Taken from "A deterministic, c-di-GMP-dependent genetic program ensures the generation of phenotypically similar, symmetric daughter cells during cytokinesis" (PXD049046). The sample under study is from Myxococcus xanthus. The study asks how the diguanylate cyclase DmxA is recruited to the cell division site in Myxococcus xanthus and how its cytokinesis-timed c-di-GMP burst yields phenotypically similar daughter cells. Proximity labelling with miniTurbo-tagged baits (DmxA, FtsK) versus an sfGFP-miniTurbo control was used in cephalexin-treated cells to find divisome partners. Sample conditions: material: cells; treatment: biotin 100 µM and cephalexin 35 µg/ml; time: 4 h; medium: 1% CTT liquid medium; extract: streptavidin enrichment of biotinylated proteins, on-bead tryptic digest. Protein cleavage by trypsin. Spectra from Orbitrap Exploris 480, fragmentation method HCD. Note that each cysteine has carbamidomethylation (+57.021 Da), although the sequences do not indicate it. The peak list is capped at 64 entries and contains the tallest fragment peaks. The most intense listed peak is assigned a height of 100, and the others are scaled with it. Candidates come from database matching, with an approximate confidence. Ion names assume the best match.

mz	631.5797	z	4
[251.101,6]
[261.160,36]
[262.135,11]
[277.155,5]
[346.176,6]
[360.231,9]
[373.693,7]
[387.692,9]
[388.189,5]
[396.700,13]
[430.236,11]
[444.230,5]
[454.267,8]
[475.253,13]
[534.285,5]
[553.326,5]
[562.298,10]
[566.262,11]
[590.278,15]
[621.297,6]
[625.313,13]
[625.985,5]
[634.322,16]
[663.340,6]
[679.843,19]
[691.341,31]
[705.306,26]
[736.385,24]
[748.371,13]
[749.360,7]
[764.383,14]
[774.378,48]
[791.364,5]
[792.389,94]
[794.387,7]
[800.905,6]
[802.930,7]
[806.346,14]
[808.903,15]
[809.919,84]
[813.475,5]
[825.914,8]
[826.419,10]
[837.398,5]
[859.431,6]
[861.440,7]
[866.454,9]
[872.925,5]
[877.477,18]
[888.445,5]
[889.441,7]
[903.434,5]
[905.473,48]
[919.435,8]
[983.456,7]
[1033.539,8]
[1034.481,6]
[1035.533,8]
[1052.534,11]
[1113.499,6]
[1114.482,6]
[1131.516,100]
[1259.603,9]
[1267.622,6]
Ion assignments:
mz,ion
261.160,int. IF
346.176,b5^2
360.231,int. FLV
387.692,b6-H2O^2
388.189,b6-NH3^2
396.700,b6^2
444.230,b7-H2O^2
454.267,int. KPDL
475.253,y4
562.298,b4
566.262,y10^2
590.278,y5
621.297,y11-H2O^2
679.843,y12^2
691.341,b5
705.306,y6
736.385,y13^2
774.378,b6-H2O
792.389,b6
802.930,b13^2
806.346,y7
809.919,y14^2
866.454,y15^2
877.477,a7
888.445,b7-NH3
905.473,b7
919.435,y8
1052.534,b8
1113.499,y10-H2O
1114.482,y10-NH3
1131.516,y10
1259.603,y11
Proposed peptide: LREYETIFLVKPDLTDDNVDK (0.99)
PTMs: none
Molecular formula: C113H179N27O38
Monoisotopic mass: 2522.2904 Da
Mass error: -0.3 ppm
Cleavages seen: 13 of 20
Protein: Small ribosomal subunit protein bS6 (rpsF, A0AAE6G2Z7)
Residues: 10-30